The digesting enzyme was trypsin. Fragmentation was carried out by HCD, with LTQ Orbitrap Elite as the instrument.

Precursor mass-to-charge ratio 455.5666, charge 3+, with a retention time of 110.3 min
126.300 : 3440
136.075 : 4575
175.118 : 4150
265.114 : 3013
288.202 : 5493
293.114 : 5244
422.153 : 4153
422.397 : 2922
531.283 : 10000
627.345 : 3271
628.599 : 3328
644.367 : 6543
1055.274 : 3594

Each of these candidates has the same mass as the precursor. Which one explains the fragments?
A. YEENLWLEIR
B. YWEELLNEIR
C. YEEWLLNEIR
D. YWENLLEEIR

C - YEEWLLNEIR. b and y ions with a match: 4 for A, 4 for B, 6 for C and 2 for D.

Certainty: 0.99
Assignments:
136.075,Imm-Y
175.118,y1+
265.114,a2+
288.202,y2+
293.114,b2+
422.153,b3+
531.283,y4+
627.345,y5-NH3+
644.367,y5+